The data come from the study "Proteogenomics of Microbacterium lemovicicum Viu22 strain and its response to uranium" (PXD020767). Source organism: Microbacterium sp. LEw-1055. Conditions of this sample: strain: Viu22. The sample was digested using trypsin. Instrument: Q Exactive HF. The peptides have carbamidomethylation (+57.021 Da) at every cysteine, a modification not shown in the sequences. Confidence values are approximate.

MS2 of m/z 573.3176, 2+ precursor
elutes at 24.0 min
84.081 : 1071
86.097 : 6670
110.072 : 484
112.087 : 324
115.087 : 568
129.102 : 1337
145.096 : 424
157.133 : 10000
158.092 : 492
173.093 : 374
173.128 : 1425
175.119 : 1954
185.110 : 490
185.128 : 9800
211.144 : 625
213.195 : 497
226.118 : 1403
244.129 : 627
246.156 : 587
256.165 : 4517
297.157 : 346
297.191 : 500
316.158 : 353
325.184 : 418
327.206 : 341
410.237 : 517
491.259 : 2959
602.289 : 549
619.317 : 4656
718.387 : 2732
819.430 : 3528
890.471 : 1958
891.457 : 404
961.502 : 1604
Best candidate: ALAATVQGTSAR
Estimated confidence: 0.99
Other candidates: nothing close
Modifications: none
Elemental formula: C47H84N16O17
Precursor error: +0.5 ppm
Backbone bonds with an ion: 8 of 11
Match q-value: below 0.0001
Measured neutral mass: 1144.621 Da
Stretches of unproven order: A1-L2, G8-S10
Explained peaks: 86.097 = Imm-L/I, 112.087 = Imm-R-NH3, 145.096 = AT-CO internal, 157.133 = a2, 158.092 = y1-NH3, 173.093 = AT internal, 175.119 = y1, 185.128 = b2, 226.118 = AAT-H2O internal, 244.129 = AAT internal, 246.156 = y2, 256.165 = b3, 316.158 = y3-NH3, 327.206 = b4, 410.237 = b5-H2O, 491.259 = y5, 602.289 = y6-NH3, 619.317 = y6, 718.387 = y7, 819.430 = y8, 890.471 = y9, 961.502 = y10